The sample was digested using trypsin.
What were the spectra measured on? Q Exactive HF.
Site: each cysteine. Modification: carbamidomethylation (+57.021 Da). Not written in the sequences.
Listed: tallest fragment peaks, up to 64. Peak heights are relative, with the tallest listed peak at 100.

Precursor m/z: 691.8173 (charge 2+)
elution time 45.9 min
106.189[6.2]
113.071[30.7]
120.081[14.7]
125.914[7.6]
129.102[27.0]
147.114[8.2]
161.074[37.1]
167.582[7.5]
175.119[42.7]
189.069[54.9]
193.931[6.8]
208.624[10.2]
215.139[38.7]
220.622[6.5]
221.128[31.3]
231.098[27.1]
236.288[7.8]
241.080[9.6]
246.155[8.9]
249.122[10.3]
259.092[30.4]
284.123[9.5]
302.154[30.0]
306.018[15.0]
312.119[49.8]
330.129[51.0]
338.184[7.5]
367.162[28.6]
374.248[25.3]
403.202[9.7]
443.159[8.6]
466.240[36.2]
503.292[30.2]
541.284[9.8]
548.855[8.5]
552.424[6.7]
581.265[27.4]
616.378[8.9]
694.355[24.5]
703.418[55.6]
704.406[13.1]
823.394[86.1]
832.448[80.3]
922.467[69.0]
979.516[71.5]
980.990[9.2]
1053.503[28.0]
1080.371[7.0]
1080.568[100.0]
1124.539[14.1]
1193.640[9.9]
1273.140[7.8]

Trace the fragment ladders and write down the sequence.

Given a precursor m/z of 691.8173 and a charge of 2+, the neutral mass equals 1381.620 Da.

y series (read from the C-terminus; start 19.018, water plus a proton):
y1 175.119: +156.101 = R
y2 338.184: +163.065 = Y
y3 466.240: +128.056 = Q
y4 581.265: +115.025 = D
y5 694.355: +113.090 = L/I
y6 823.394: +129.039 = E
y7 922.467: +99.073 = V
y8 1053.503: +131.036 = M
y9 1124.539: +71.036 = A
Last y ion to MH+: 258.09 = tentatively E + E

The b series is read from the N-terminus and starts from a proton (1.007):
b2 259.092: +258.085 = tentatively E + E
b3 330.129: +71.037 = A

The steps fix (258.085 Da)AMVELDQYR, where a mass stands for residues that they leave open. Read L as L or I.

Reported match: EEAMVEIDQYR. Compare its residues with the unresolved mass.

The gap of 258.085 is EE, calculated 258.085.
Whole peptide: calculated 1381.618 Da, measured 1381.620.

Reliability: 0.99
Peaks accounted for:
| m/z | ion |
|---|---|
| 175.12 | y1 |
| 231.10 | a2 |
| 241.08 | b2-H2O |
| 259.09 | b2 |
| 302.15 | int. AMV |
| 312.12 | b3-H2O |
| 330.13 | b3 |
| 338.18 | y2 |
| 443.16 | b4-H2O |
| 466.24 | y3 |
| 581.27 | y4 |
| 694.36 | y5 |
| 823.39 | y6 |
| 922.47 | y7 |
| 1053.50 | y8 |
| 1124.54 | y9 |